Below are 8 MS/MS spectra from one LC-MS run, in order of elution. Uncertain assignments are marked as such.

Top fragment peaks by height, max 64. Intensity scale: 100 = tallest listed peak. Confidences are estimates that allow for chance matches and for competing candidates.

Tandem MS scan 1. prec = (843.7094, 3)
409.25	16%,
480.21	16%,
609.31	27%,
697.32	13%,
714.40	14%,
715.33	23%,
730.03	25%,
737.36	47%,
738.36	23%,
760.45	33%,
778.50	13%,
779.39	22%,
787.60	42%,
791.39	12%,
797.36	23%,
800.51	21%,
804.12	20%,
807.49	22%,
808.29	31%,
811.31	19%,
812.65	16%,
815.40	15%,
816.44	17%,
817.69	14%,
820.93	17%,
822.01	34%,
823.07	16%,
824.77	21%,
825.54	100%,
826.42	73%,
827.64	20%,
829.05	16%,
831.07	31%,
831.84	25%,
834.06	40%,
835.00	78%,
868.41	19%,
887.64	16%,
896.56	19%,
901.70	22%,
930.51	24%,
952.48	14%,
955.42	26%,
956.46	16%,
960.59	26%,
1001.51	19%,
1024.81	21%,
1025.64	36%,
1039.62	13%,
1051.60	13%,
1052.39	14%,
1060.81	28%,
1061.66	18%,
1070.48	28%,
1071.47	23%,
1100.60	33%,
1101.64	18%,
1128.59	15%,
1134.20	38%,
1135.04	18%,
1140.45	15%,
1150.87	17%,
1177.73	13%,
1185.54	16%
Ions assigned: y3 +M(+15.99)SR = 409.25, y4 +A = 480.21, y5 +E = 609.31, y6 +Q = 737.36, y7 +M = 868.41, y8 +S = 955.42, y9 +D = 1070.48, b8 = 930.51, b9 +A = 1001.51, b10 +V = 1100.60, b14²⁺ = 730.03, b15²⁺ +D = 787.60, b16²⁺ +S = 831.07, b17²⁺ +M = 896.56, b18²⁺ +Q = 960.59, b21²⁺ +EAM(+15.99) = 1134.20, b22²⁺ +S = 1177.73, b15-H2O²⁺ = 778.50, b16-H2O²⁺ = 822.01, b20-H2O²⁺ = 1051.60, y6+i = 738.36, y8+i = 956.46, y9+i = 1071.47, b10+i = 1101.64
Possible identities:
1. KLTAQMQEAVGDDADSMQEAM(+15.99)SR isolated at M+1: almost certain, 99%
Matched intensity: 38% | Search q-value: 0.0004 | Protein match: Uncharacterized protein (CHLRE_12g510000v5, A0A2K3D2N5) | Observed mass: 2528.106 Da (M+1 peak)

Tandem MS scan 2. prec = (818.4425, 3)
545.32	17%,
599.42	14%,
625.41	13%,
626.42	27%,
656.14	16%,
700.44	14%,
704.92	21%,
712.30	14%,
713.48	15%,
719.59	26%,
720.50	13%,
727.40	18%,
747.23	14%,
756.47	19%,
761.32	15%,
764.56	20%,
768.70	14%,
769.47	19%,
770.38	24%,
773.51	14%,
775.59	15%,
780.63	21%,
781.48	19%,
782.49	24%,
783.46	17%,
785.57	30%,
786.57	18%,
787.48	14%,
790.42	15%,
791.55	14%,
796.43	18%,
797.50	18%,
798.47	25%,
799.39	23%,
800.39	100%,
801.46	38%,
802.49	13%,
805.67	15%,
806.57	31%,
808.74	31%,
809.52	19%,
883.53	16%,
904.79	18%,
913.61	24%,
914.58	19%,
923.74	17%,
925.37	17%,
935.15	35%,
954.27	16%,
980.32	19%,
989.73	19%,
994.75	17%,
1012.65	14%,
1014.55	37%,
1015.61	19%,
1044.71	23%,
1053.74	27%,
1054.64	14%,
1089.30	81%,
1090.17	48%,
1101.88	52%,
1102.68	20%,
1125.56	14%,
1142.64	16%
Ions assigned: y5 = 626.42, y6 +T = 727.40, y7 +A = 798.47, y8 +D = 913.61, y9 +T = 1014.55, y10 +Q = 1142.64, y13²⁺ +SGL = 700.44, y15²⁺ +GL = 785.57, y17²⁺ +YL = 923.74, y18²⁺ +L = 980.32, y20²⁺ +DK = 1101.88, b7 = 883.53, b9 +GL = 1053.74, b11²⁺ +SG = 599.42, b12²⁺ +L = 656.14, b6 or b14²⁺ = 770.38, y9+i = 1015.61, b9+i = 1054.64
Possible identities:
1. IHDKLYLGLSGLQTDATTLHQK isolated at M+1: highly likely, 95%
Matched intensity: 28% | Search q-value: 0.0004 | Protein match: Proteasome subunit beta type-3 (CHLRE_06g267500v5, A0A2K3DN31) | Observed mass: 2452.306 Da (M+1 peak)

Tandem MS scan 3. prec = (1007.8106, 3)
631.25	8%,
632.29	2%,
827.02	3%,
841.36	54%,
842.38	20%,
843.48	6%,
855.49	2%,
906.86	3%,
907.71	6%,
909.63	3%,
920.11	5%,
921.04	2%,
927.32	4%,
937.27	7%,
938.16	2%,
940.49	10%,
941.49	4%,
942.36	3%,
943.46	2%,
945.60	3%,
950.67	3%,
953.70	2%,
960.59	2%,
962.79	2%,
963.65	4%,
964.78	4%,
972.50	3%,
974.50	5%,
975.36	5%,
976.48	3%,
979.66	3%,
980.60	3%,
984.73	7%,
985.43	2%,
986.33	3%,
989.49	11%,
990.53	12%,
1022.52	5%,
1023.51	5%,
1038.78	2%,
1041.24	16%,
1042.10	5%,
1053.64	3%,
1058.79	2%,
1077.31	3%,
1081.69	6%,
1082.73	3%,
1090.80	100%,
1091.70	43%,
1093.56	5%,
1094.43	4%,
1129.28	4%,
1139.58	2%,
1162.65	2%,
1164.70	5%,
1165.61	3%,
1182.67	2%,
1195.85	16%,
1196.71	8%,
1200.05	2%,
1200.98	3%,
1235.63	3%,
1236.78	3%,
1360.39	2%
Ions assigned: y5 = 631.25, y7 +PL = 841.36, y8 +V = 940.49, y9 +L = 1053.64, y10 +E = 1182.67, b12 = 1162.65, b20²⁺ = 1041.24, b21²⁺ +V = 1090.80, b23²⁺ +PL = 1195.85, y5+i = 632.29, y7+i = 842.38, y8+i = 941.49
Possible identities:
1. TGHVKPAEAEAAM(+15.99)EVDGEELVPLPDDER isolated at M+1: highly likely, 90%
Matched intensity: 50% | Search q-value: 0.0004 | Protein match: Ubiquitin carboxyl-terminal hydrolase (CHLRE_02g080350v5, A0A2K3E0J5) | Observed mass: 3020.410 Da (M+1 peak)

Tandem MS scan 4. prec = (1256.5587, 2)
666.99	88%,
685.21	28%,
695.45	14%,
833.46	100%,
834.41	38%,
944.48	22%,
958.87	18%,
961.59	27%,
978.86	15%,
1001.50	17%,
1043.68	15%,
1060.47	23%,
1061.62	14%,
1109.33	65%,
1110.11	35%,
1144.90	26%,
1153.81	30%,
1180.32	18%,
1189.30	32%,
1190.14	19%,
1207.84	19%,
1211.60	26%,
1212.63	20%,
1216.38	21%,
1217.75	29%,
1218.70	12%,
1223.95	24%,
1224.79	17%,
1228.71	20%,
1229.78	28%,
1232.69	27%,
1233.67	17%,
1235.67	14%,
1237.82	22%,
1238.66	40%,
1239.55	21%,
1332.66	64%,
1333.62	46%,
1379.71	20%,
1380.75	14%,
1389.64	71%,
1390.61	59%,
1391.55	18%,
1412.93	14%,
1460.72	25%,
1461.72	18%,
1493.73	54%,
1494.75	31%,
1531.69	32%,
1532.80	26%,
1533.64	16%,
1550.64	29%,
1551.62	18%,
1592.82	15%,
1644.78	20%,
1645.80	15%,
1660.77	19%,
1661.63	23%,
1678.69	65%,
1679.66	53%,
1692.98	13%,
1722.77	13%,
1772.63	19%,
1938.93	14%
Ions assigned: y7 = 833.46, y8 +Q = 961.59, y9 +V = 1060.47, y11 +GD = 1232.69, y12 +M(+15.99) = 1379.71, y13 +N = 1493.73, y14 +V = 1592.82, b15 = 1550.64, b16 +Q = 1678.69, y8-NH3 = 944.48, b10-NH3 = 1001.50, b16-H2O = 1660.77, b16-NH3 = 1661.63, y7+i = 834.41, y9+i = 1061.62, y11+i = 1233.67, y12+i = 1380.75, y13+i = 1494.75, b15+i = 1551.62, b16+i = 1679.66
Possible identities:
1. NAAGMETDEVNM(+15.99)GDVQPDYTIPK isolated at M+1: highly likely, 90%
Matched intensity: 34% | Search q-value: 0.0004 | Protein match: Uncharacterized protein (CHLRE_12g502300v5, A8IJE5) | Observed mass: 2511.103 Da (M+1 peak)

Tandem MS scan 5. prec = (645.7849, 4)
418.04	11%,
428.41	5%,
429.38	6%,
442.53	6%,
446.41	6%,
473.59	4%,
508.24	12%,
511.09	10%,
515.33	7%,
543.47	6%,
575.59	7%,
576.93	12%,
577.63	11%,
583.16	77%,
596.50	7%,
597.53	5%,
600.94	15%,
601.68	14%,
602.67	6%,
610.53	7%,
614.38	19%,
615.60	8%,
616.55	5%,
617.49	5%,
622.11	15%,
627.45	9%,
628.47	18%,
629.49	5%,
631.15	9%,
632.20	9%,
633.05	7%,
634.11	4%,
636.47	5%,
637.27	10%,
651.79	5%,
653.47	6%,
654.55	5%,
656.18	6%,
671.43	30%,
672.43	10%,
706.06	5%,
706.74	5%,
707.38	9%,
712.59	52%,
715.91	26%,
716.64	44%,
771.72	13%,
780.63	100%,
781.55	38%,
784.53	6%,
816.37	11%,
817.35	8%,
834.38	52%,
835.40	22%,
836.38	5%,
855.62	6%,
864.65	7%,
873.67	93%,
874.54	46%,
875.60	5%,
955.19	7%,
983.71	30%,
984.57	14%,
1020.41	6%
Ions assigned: y10²⁺ = 600.94, y12²⁺ +ET = 715.91, y13²⁺ +E = 780.63, y14²⁺ +W = 873.67, y15²⁺ +Y = 955.19, y15³⁺ = 637.27, y16²⁺ +G = 983.71, b4 = 446.41, b5 +P = 543.47, b6 +A = 614.38, b7 +G = 671.43, b8 +Y = 834.38, b9 +W = 1020.41, b8-H2O = 816.37, b7+i = 672.43, b8+i = 835.40
Possible identities:
1. QDSDPAGYWEETWMGHTDTKPK isolated at M+1: almost certain, 99%
Matched intensity: 43% | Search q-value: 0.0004 | Protein match: Glucosidase II subunit alpha (CHLRE_03g190500v5, A0A2K3DYA8) | Observed mass: 2579.110 Da (M+1 peak)

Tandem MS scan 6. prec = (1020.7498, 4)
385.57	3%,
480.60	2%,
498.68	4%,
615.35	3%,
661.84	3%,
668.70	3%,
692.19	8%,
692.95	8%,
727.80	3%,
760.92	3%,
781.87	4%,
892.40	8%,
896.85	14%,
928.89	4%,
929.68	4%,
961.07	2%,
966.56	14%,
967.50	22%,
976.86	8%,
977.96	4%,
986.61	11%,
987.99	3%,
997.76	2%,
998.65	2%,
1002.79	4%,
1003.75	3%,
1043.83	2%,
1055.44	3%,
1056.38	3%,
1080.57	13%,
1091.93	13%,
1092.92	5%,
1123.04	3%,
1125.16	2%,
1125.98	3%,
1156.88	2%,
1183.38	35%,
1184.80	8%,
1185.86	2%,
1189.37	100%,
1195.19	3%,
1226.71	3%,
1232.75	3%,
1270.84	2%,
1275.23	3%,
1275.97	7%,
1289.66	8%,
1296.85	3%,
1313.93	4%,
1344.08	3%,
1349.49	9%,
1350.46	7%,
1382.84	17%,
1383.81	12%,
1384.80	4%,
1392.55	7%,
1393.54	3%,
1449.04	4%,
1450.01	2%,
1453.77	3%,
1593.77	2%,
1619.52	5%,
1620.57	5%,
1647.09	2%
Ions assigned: y8 = 976.86, y9 +D = 1091.93, y12 +PGH = 1382.84, y12²⁺ = 692.19, y13 +A = 1453.77, y20²⁺ = 1043.83, y21²⁺ +Y = 1125.16, y23²⁺ +WN = 1275.23, y24²⁺ +H = 1344.08, y25²⁺ +P = 1392.55, y26²⁺ +L = 1449.04, y26³⁺ = 966.56, y29²⁺ +PED = 1619.52, b12 = 1296.85, b17²⁺ = 997.76, b18²⁺ +D = 1055.44, b24²⁺ = 1313.93, b25²⁺ +A = 1349.49, y8+i = 977.96, y9+i = 1092.92, y12+i = 1383.81
Possible identities:
1. TLSTIPTKPEDLPHWNYDGSSTGQAPGHDSEVYLIPR isolated at M+1: about even, 40%
2. TLSTIPTKPEDLPHWN(+0.98)YDGSSTGQAPGHDSEVYLIPR: less likely, 25%
3. TLSTIPTKPEDLPHWNYDGSSTGQ(+0.98)APGHDSEVYLIPR: less likely, 15%
Observed mass: 4078.970 Da (M+1 peak)

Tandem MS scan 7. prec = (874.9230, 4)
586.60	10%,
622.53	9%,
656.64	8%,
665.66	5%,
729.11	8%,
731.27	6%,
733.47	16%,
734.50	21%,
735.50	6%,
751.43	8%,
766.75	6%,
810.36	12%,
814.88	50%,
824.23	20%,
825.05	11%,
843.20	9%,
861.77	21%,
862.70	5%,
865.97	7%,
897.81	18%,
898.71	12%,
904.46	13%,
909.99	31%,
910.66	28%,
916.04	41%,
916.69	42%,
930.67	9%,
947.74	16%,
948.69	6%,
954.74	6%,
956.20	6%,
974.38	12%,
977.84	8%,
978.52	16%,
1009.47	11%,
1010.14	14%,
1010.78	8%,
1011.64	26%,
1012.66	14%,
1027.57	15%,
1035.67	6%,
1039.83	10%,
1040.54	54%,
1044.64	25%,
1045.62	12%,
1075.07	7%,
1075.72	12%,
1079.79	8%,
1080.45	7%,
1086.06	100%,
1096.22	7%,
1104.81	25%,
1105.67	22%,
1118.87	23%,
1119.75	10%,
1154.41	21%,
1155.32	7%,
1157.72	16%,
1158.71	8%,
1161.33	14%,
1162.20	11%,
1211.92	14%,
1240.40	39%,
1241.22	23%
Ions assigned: y8 = 930.67, y9 +N = 1044.64, y10 +L = 1157.72, y13²⁺ +GEL = 729.11, y15²⁺ +VE = 843.20, y16²⁺ +F = 916.69, y17²⁺ +D = 974.38, y18²⁺ +A = 1009.47, y19²⁺ +M = 1075.07, y20²⁺ +S = 1118.87, y21²⁺ +A = 1154.41, y22²⁺ +D = 1211.92, y23²⁺ +G = 1240.40, y25³⁺ +EH = 916.04, y27³⁺ +AD = 977.84, b7 = 751.43, b18²⁺ = 956.20, y9-NH3 = 1027.57, y9+i = 1045.62, y10+i = 1158.71
Possible identities:
1. QLHSVADEHGDASMADFVEGELLNEQVEAVKK isolated at M+1: highly likely, 95%
Matched intensity: 31% | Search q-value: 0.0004 | Protein match: Ferritin (Fer1, Q8LRU1) | Observed mass: 3495.663 Da (M+1 peak)

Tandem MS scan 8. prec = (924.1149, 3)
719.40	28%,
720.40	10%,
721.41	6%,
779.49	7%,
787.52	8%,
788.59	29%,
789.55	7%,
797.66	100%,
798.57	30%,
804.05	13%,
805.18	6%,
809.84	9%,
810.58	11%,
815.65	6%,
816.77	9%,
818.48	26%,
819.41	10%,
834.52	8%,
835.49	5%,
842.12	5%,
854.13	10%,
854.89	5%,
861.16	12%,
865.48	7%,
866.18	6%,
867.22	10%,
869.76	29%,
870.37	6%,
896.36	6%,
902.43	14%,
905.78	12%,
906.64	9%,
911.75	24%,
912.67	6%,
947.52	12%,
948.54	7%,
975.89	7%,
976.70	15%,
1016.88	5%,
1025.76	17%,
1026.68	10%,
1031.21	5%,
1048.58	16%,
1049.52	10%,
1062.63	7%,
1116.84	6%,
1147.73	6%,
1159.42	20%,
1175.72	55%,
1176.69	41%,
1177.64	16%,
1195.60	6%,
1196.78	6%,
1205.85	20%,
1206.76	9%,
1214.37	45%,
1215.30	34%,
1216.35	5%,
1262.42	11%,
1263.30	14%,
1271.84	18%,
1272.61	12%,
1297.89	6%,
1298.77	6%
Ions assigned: y6 = 719.40, y7 +V = 818.48, y8 +E = 947.52, y9 +T = 1048.58, y10 +M(+15.99) = 1195.60, y14²⁺ = 797.66, y15²⁺ +L = 854.13, y21²⁺ = 1214.37, y22²⁺ +D = 1271.84, b9 = 1062.63, b10 +L = 1175.72, b14²⁺ = 787.52, b15²⁺ +M(+15.99) = 861.16, b16²⁺ +T = 911.75, b18²⁺ +EV = 1025.76, b21²⁺ +C(+57.02)EA = 1205.85, b22²⁺ +L = 1262.42, b23²⁺ +A = 1297.89, a10 = 1147.73, y6+i = 720.40, y7+i = 819.41, y8+i = 948.54, y9+i = 1049.52, b10+i = 1176.69
Possible identities:
1. LLDPPLHEFLPDGEM(+15.99)TEVC(+57.02)EALAR isolated at M+2: almost certain, 99%
Matched intensity: 54% | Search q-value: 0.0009 | Protein match: pyruvate, phosphate dikinase (CHLRE_17g734548v5, A0A2K3CR97) | Observed mass: 2769.323 Da (M+2 peak)

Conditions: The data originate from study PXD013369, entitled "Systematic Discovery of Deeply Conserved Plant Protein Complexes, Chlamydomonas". Organism(s): Chlamydomonas reinhardtii. The sample: run type: fraction series; material: whole cells; fraction: 50. Proteins were cut into peptides with trypsin. Fragmentation | CID. MS2 resolution: low (0.5 m/z tolerance).